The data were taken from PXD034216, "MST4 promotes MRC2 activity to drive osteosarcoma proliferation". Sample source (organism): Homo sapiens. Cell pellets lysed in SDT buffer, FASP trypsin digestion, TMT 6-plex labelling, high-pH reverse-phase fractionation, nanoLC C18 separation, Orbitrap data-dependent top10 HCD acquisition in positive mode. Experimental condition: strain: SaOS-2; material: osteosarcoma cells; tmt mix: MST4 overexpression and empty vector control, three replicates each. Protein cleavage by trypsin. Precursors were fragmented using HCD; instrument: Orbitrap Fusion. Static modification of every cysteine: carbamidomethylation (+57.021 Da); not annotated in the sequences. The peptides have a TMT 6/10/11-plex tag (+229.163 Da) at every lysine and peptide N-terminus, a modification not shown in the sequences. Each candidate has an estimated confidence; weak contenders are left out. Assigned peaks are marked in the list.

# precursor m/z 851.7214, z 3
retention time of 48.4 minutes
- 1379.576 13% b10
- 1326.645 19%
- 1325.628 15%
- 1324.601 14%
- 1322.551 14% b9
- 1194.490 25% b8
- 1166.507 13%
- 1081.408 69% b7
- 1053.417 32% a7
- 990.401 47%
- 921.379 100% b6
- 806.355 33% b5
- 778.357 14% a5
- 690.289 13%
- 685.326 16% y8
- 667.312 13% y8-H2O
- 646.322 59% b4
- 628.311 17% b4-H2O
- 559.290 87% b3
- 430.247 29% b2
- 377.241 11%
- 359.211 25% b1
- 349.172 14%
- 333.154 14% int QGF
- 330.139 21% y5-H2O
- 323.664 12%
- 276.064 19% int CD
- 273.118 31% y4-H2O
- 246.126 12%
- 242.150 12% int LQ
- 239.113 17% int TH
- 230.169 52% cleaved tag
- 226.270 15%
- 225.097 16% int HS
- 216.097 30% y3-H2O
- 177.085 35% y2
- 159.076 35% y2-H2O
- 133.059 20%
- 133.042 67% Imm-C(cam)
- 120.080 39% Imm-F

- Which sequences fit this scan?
  1) EAESCDCLQGFQLTHSLGGGTG: 0.99

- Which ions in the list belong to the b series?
  b1, b2, b3, b4, b5, b6, b7, b8, b9 and b10.

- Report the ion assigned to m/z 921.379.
  m/z 921.379 represents b6, namely the first 6 residues (EAESCD), charge 1+.

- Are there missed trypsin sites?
  Missed cleavages: none.

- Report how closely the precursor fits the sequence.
  The m/z should be 851.7231 in theory, so the error is -2.0 ppm.